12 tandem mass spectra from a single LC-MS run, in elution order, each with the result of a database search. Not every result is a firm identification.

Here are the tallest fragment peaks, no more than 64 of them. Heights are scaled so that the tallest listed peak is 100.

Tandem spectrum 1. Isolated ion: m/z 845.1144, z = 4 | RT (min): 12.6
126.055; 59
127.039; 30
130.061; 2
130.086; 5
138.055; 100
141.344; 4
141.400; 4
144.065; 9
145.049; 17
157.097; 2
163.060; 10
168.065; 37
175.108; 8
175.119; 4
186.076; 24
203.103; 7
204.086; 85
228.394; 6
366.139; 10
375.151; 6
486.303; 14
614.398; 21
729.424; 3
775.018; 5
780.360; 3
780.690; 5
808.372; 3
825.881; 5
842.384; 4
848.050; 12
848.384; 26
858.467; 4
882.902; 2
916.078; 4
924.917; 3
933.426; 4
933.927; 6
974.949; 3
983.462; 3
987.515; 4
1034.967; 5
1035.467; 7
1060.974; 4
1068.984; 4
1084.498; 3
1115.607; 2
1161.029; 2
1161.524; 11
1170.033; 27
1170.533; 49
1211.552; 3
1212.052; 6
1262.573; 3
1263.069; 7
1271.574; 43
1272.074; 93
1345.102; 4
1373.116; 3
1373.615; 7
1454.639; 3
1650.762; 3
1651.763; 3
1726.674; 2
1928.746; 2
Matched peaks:
175.12 → y(1)
486.30 → y(4)
614.40 → y(5)
729.42 → y(6)
858.47 → y(7)
987.52 → y(8)
1115.61 → y(9)
1650.76 → y(14)
825.88 → y(14) 2+
882.90 → y(15) 2+
933.43 → y(16) 2+
1068.98 → y(19) 2+
203.10 → b(2)
375.15 → b(4)
924.92 → y(16)-NH3 2+
175.11 → a(2)
138.06 → HexNAc fragment oxonium
144.07 → HexNAc fragment oxonium
168.07 → HexNAc-2H2O oxonium
186.08 → HexNAc-H2O oxonium
204.09 → HexNAc oxonium
366.14 → HexHexNAc oxonium
780.36 → Y0 3+
848.05 → Y1 3+
1170.03 → Y0 2+
1271.57 → Y1 2+
1373.12 → Y2 2+
780.69 → Y0 3+ isotope
848.38 → Y1 3+ isotope
933.93 → y(16) 2+ isotope
1170.53 → Y0 2+ isotope
1272.07 → Y1 2+ isotope
1373.62 → Y2 2+ isotope
1651.76 → y(14) isotope
Candidates, best first: {"TTGDVTN[+1038.3751]GSC[+57.0215]AC[+57.0215]KEEDKPITR": 0.90}
Molecular formula: C132H221N31O67S2
Stretches of unproven order: G3-D4, G8-C12, P18-T20

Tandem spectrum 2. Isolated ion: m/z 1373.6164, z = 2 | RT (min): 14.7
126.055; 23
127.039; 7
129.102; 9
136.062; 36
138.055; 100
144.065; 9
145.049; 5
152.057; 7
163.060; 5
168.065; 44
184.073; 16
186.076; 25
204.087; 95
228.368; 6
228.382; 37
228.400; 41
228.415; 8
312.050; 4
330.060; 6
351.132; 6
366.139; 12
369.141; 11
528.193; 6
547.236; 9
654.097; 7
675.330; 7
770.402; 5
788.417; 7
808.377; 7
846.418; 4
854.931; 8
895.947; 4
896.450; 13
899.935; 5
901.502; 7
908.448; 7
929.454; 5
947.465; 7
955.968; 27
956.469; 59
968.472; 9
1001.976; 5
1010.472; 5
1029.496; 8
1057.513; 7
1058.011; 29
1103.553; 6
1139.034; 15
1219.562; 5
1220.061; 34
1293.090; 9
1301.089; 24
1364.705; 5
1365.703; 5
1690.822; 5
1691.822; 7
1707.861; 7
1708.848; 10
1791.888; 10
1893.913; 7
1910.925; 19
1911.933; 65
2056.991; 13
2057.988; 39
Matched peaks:
547.24 → b(5)
675.33 → b(6)
788.42 → b(7)
901.50 → b(8)
1103.55 → b(10)
770.40 → b(7)-H2O
138.06 → HexNAc fragment oxonium
144.07 → HexNAc fragment oxonium
168.07 → HexNAc-2H2O oxonium
186.08 → HexNAc-H2O oxonium
204.09 → HexNAc oxonium
366.14 → HexHexNAc oxonium
528.19 → Hex2HexNAc oxonium
955.97 → Y1 2+
1057.51 → Y2 2+
1219.56 → Y4 2+
1707.86 → Y0
1910.93 → Y1
2056.99 → Y1+Fuc
956.47 → Y1 2+ isotope
Candidates, best first: {"SKDTDKLLSDTN[+1038.3751]NTR": 0.90}
Molecular formula: C108H184N24O58
Source protein: protein-tyrosine-phosphatase (LOC118280661, A0A9R0DZH3)
Position in protein: 171-185
Stretches of unproven order: S1-D5, S9-D10, T11-R15

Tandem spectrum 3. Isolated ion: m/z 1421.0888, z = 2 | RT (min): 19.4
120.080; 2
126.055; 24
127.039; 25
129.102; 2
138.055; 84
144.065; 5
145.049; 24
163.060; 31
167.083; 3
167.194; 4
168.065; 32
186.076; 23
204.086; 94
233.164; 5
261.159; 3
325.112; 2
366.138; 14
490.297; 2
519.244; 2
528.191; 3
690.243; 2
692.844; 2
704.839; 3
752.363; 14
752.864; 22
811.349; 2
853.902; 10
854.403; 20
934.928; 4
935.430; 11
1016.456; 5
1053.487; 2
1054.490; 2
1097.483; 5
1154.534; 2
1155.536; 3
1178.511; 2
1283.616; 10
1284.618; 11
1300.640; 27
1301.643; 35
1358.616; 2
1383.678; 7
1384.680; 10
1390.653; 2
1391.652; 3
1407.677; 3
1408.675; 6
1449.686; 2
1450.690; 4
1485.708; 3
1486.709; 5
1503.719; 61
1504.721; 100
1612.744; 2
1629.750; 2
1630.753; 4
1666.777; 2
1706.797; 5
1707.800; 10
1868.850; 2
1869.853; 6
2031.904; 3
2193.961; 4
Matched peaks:
490.30 → y(4)
261.16 → b(2)
519.24 → b(4)
811.35 → b(6)
1053.49 → b(8)
1154.53 → b(9)
129.10 → y(1)-H2O
233.16 → a(2)
138.06 → HexNAc fragment oxonium
144.07 → HexNAc fragment oxonium
168.07 → HexNAc-2H2O oxonium
186.08 → HexNAc-H2O oxonium
204.09 → HexNAc oxonium
366.14 → HexHexNAc oxonium
528.19 → Hex2HexNAc oxonium
752.36 → Y1 2+
853.90 → Y2 2+
934.93 → Y3 2+
1300.64 → Y0
1503.72 → Y1
1706.80 → Y2
1868.85 → Y3
120.08 → Imm-F
752.86 → Y1 2+ isotope
854.40 → Y2 2+ isotope
1054.49 → b(8) isotope
1155.54 → b(9) isotope
1301.64 → Y0 isotope
1504.72 → Y1 isotope
Candidates, best first: {"LFEEYEN[+1540.5285]KTK": 0.90}
Molecular formula: C117H185N15O65
Stretches of unproven order: L1-F2, Y5-E6, N7-K8

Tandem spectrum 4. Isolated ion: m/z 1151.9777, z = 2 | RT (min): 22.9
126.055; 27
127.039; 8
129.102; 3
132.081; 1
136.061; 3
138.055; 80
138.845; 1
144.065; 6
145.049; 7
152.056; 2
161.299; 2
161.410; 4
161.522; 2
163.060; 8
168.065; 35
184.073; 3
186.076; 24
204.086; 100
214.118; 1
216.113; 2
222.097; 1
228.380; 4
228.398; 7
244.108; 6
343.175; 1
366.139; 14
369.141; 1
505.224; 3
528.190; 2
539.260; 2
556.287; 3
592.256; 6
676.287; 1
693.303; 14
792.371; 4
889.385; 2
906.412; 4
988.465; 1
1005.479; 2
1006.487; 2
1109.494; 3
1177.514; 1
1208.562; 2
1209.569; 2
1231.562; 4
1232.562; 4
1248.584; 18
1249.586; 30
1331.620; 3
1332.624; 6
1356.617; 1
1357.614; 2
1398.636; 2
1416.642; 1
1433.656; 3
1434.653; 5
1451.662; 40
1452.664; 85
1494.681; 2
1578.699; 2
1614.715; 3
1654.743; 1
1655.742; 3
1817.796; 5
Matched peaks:
505.22 → y(4)
592.26 → y(5)
693.30 → y(6)
792.37 → y(7)
906.41 → y(8)
1005.48 → y(9)
244.11 → b(2)
343.18 → b(3)
556.29 → b(5)
129.10 → y(1)-H2O
889.39 → y(8)-NH3
988.47 → y(9)-NH3
539.26 → b(5)-NH3
216.11 → a(2)
138.06 → HexNAc fragment oxonium
144.07 → HexNAc fragment oxonium
168.07 → HexNAc-2H2O oxonium
186.08 → HexNAc-H2O oxonium
204.09 → HexNAc oxonium
366.14 → HexHexNAc oxonium
528.19 → Hex2HexNAc oxonium
1248.58 → Y0
1451.66 → Y1
1654.74 → Y2
214.12 → int. VN
1006.49 → y(9) isotope
Candidates, best first: {"GWVN[+1054.3700]VTSNDEK": 0.90}
Molecular formula: C93H147N17O50
Stretches of unproven order: G1-W2, N8-K11

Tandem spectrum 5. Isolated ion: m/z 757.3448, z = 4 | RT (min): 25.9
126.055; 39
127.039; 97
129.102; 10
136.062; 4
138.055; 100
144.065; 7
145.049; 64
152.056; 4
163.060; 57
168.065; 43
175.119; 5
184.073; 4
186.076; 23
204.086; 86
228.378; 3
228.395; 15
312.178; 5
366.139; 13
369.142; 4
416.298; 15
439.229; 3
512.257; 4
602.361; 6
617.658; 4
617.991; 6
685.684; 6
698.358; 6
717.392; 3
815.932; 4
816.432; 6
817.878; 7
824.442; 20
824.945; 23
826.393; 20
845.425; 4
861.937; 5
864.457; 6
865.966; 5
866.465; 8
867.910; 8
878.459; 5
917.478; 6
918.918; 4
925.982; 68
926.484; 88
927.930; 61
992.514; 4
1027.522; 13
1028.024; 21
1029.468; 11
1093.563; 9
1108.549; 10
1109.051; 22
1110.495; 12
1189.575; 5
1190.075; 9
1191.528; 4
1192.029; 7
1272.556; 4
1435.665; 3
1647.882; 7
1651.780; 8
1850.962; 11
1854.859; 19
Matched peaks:
416.30 → y(3)
602.36 → y(5)
717.39 → y(6)
864.46 → y(7)
992.51 → y(8)
1093.56 → y(9)
129.10 → y(1)-H2O
439.23 → b(5)-NH3
138.06 → HexNAc fragment oxonium
144.07 → HexNAc fragment oxonium
168.07 → HexNAc-2H2O oxonium
186.08 → HexNAc-H2O oxonium
204.09 → HexNAc oxonium
366.14 → HexHexNAc oxonium
617.66 → Y1 3+
824.44 → Y0 2+
925.98 → Y1 2+
1027.52 → Y2 2+
1108.55 → Y3 2+
1189.58 → Y4 2+
1647.88 → Y0
1850.96 → Y1
617.99 → Y1 3+ isotope
824.95 → Y0 2+ isotope
926.48 → Y1 2+ isotope
1028.02 → Y2 2+ isotope
1109.05 → Y3 2+ isotope
1190.08 → Y4 2+ isotope
Candidates, best first: {"KAAAN[+1378.4757]VTQFDADLRK": 0.90}
Molecular formula: C123H204N24O63
Stretches of unproven order: K1-V6, A11-D12, L13-K15

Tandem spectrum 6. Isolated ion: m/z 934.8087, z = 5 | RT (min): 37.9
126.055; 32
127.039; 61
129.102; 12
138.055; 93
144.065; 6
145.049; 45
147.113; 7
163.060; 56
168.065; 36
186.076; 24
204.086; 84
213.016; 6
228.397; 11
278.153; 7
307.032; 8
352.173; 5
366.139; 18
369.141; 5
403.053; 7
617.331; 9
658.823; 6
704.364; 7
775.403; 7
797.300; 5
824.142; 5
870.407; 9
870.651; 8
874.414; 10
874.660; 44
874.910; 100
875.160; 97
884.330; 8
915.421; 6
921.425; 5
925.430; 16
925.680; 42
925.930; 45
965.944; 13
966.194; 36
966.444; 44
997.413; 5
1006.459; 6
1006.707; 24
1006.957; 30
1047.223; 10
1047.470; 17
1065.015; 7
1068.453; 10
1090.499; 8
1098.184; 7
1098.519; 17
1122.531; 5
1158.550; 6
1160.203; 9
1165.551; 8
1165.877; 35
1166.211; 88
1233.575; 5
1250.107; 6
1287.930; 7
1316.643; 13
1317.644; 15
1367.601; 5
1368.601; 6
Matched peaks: -
Candidates, best first: none found

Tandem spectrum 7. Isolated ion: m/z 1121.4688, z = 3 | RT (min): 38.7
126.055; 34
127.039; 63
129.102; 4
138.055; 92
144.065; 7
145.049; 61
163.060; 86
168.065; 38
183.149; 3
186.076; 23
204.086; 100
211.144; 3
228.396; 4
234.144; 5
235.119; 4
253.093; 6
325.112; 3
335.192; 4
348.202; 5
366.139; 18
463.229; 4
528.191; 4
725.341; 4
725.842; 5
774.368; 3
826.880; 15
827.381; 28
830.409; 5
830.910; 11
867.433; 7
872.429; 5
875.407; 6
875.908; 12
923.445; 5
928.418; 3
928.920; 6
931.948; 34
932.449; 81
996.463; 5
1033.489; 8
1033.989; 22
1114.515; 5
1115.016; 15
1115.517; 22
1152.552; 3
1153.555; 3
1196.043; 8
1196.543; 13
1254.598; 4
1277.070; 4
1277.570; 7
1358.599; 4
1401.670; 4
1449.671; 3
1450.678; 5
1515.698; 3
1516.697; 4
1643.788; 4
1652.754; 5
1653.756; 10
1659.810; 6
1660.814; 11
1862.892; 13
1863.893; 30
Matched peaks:
234.14 → y(2)
335.19 → y(3)
1449.67 → y(13)
725.34 → y(13) 2+
211.14 → b(2)
348.20 → b(3)
463.23 → b(4)
867.43 → b(8)
1254.60 → b(11)
129.10 → y(1)-H2O
932.45 → y(9)-NH3
1033.49 → y(10)-NH3
183.15 → a(2)
138.06 → HexNAc fragment oxonium
144.07 → HexNAc fragment oxonium
168.07 → HexNAc-2H2O oxonium
186.08 → HexNAc-H2O oxonium
204.09 → HexNAc oxonium
366.14 → HexHexNAc oxonium
528.19 → Hex2HexNAc oxonium
830.41 → Y0 2+
931.95 → Y1 2+
1114.52 → Y3 2+
1659.81 → Y0
1862.89 → Y1
235.12 → int. PH
253.09 → int. HD
725.84 → y(13) 2+ isotope
1450.68 → y(13) isotope
1660.81 → Y0 isotope
Candidates, best first: {"IPHDFTGVSWN[+1702.5813]ATSK": 0.90}
Molecular formula: C139H216N22O73
Stretches of unproven order: I1-P2, F5-V8, S9-N11, S14-K15

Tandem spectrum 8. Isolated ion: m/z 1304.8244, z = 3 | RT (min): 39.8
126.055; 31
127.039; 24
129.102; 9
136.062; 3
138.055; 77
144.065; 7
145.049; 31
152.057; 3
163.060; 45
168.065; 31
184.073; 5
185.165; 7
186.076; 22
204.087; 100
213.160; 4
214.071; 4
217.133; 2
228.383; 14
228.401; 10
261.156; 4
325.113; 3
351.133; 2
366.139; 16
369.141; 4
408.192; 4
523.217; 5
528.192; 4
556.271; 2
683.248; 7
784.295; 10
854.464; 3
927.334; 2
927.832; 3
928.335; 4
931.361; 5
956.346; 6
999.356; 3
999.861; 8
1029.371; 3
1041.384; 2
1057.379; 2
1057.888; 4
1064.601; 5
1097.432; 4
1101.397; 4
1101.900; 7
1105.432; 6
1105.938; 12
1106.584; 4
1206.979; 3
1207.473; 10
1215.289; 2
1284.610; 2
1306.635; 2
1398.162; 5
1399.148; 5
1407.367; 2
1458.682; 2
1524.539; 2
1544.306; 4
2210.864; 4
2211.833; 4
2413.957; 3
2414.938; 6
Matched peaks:
261.16 → y(2)
408.19 → y(3)
523.22 → y(4)
683.25 → y(5)
784.30 → y(6)
931.36 → y(7)
927.33 → y(14) 2+
999.36 → y(16) 2+
213.16 → b(2)
129.10 → y(1)-H2O
185.17 → a(2)
138.06 → HexNAc fragment oxonium
144.07 → HexNAc fragment oxonium
168.07 → HexNAc-2H2O oxonium
186.08 → HexNAc-H2O oxonium
204.09 → HexNAc oxonium
366.14 → HexHexNAc oxonium
528.19 → Hex2HexNAc oxonium
1105.43 → Y0 2+
1206.98 → Y1 2+
927.83 → y(14) 2+ isotope
928.34 → y(14) 2+ 2nd isotope
999.86 → y(16) 2+ isotope
1105.94 → Y0 2+ isotope
1207.47 → Y1 2+ isotope
Candidates, best first: {"VISGPFC[+57.0215]EC[+57.0215]DN[+1702.5813]FTC[+57.0215]DM[+15.9949]NK": 0.90}
Molecular formula: C154H242N26O83S4
Stretches of unproven order: V1-I2, S3-G4, P5-N11, N17-K18

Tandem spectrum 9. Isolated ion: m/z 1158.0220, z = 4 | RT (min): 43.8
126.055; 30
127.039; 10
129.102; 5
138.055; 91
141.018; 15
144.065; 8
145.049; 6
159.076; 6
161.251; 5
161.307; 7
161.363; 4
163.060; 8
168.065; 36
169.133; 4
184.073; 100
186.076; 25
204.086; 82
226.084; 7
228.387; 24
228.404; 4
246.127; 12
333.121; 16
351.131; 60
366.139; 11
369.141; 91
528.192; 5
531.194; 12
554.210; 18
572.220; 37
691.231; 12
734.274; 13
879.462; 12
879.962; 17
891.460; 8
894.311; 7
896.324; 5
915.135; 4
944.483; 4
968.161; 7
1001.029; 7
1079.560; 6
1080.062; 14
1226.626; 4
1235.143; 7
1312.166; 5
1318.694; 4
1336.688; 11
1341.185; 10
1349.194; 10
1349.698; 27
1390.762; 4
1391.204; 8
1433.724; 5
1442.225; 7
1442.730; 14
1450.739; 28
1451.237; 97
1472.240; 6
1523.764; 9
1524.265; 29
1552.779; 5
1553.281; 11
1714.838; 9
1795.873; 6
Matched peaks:
1318.69 → y(12)
879.46 → y(15) 2+
1079.56 → y(19) 2+
159.08 → b(2)
944.48 → b(18) 2+
138.06 → HexNAc fragment oxonium
144.07 → HexNAc fragment oxonium
168.07 → HexNAc-2H2O oxonium
186.08 → HexNAc-H2O oxonium
204.09 → HexNAc oxonium
366.14 → HexHexNAc oxonium
528.19 → Hex2HexNAc oxonium
1349.19 → Y0 2+
1450.74 → Y1 2+
1523.76 → Y1+Fuc 2+
879.96 → y(15) 2+ isotope
1080.06 → y(19) 2+ isotope
1349.70 → Y0 2+ isotope
1451.24 → Y1 2+ isotope
1524.27 → Y1+Fuc 2+ isotope
Candidates, best first: {"SAAPVN[+1930.6923]GTLEPWRPISPNHISPNSR via the M+1 peak": 0.90}
Molecular formula: C192H307N41O90
Stretches of unproven order: S1-A2, A3-N6, G7-E10, P11-R13, P14-N18, H19-R25

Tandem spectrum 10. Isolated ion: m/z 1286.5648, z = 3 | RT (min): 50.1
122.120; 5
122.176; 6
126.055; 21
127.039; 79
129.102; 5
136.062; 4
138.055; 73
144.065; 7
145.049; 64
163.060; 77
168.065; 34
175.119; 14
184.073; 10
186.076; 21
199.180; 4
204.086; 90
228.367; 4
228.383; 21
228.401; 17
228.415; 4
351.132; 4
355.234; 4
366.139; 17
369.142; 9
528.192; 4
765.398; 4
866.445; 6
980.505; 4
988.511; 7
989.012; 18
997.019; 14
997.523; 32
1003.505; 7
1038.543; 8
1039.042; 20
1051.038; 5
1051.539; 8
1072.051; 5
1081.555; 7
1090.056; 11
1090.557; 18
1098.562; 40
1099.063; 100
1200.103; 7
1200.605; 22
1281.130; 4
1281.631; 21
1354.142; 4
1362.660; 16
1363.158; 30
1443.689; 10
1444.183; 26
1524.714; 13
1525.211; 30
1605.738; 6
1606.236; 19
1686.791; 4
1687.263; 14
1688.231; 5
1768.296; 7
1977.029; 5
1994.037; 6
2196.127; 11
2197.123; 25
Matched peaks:
175.12 → y(1)
765.40 → y(6)
866.45 → y(7)
1003.51 → y(8)
355.23 → b(3)
199.18 → a(2)
138.06 → HexNAc fragment oxonium
144.07 → HexNAc fragment oxonium
168.07 → HexNAc-2H2O oxonium
186.08 → HexNAc-H2O oxonium
204.09 → HexNAc oxonium
366.14 → HexHexNAc oxonium
528.19 → Hex2HexNAc oxonium
997.02 → Y0 2+
1098.56 → Y1 2+
1200.10 → Y2 2+
1281.13 → Y3 2+
2196.13 → Y1
997.52 → Y0 2+ isotope
1099.06 → Y1 2+ isotope
2197.12 → Y1 isotope
Candidates, best first: {"LLQFNLFN[+1864.6342]HTQNYGKR": 0.90}
Molecular formula: C161H253N29O79
Stretches of unproven order: L1-Q3, F4-N8, Q11-K15

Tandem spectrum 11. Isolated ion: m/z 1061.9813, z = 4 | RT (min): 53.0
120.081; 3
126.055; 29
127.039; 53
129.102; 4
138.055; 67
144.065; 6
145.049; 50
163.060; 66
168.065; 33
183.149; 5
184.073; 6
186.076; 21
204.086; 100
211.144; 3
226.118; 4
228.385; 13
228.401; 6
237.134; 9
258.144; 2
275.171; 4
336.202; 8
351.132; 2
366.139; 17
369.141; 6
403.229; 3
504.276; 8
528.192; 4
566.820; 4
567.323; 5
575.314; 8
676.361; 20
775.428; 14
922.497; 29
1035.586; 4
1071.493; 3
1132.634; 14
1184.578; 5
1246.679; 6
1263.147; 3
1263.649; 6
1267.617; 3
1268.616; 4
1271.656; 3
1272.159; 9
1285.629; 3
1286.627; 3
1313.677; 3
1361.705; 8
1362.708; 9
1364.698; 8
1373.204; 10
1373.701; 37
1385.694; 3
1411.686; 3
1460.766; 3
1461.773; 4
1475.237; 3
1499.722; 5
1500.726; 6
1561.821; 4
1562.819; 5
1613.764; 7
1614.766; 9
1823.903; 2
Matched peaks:
275.17 → y(2)
403.23 → y(3)
504.28 → y(4)
575.31 → y(5)
676.36 → y(6)
775.43 → y(7)
922.50 → y(8)
1035.59 → y(9)
1132.63 → y(10)
566.82 → y(10) 2+
1246.68 → y(11)
1361.71 → y(12)
1460.77 → y(13)
1561.82 → y(14)
237.13 → b(2)
336.20 → b(3)
129.10 → y(1)-H2O
258.14 → y(2)-NH3
138.06 → HexNAc fragment oxonium
144.07 → HexNAc fragment oxonium
168.07 → HexNAc-2H2O oxonium
186.08 → HexNAc-H2O oxonium
204.09 → HexNAc oxonium
366.14 → HexHexNAc oxonium
528.19 → Hex2HexNAc oxonium
1271.66 → Y0 2+
1373.20 → Y1 2+
183.15 → int. PI-CO
211.14 → int. PI
120.08 → Imm-F
567.32 → y(10) 2+ isotope
1272.16 → Y0 2+ isotope
1362.71 → y(12) isotope
1461.77 → y(13) isotope
1562.82 → y(14) isotope
Candidates, best first: {"VHVSTNETLTVDNPIFVTATQQK plus an N-glycan near 1703 Da; its composition is open": 0.90}

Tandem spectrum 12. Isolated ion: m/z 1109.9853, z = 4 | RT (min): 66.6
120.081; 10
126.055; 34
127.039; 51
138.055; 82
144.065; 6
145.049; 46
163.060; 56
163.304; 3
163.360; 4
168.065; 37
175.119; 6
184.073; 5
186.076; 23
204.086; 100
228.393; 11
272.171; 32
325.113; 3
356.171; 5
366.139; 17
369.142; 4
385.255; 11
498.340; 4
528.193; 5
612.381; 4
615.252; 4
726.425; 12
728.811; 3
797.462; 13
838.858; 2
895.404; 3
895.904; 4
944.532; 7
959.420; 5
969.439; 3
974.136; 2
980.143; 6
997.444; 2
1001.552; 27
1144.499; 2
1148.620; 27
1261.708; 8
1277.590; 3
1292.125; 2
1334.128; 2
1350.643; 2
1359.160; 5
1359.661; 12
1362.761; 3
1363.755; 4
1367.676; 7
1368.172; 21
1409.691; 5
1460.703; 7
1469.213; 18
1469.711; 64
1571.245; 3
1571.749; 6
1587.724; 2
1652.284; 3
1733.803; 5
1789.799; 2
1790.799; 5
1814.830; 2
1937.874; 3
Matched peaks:
175.12 → y(1)
272.17 → y(2)
385.26 → y(3)
498.34 → y(4)
612.38 → y(5)
726.43 → y(6)
797.46 → y(7)
944.53 → y(8)
1001.55 → y(9)
1148.62 → y(10)
1261.71 → y(11)
1362.76 → y(12)
356.17 → b(3)
615.25 → b(6)
959.42 → b(9)
1144.50 → b(11)
1790.80 → b(17)
895.90 → b(17) 2+
1937.87 → b(18)
969.44 → b(18) 2+
728.81 → b(14)-NH3 2+
138.06 → HexNAc fragment oxonium
144.07 → HexNAc fragment oxonium
168.07 → HexNAc-2H2O oxonium
186.08 → HexNAc-H2O oxonium
204.09 → HexNAc oxonium
366.14 → HexHexNAc oxonium
528.19 → Hex2HexNAc oxonium
1367.68 → Y0 2+
1469.21 → Y1 2+
120.08 → Imm-F
1363.76 → y(12) isotope
1368.17 → Y0 2+ isotope
Candidates, best first: {"FAHGSDKTDANN[+1702.5813]NTLFGFANNLLPR": 0.90}
Molecular formula: C184H286N38O88
Stretches of unproven order: F1-H3, G4-D6, K7-D9, A10-N11

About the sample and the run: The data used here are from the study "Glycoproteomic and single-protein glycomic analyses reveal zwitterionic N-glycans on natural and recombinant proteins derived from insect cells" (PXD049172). Species in the dataset: Spodoptera frugiperda and Trichoplusia ni. Recorded for this sample: strain: Sf9; material: whole cell lysate; medium: IPL-41 medium without additives; time: 4 days; extract: tryptic glycopeptides, IP-HILIC enriched; fraction: IP-HILIC fraction 35. The protease used was trypsin. Acquisition instrument: Orbitrap Exploris 480.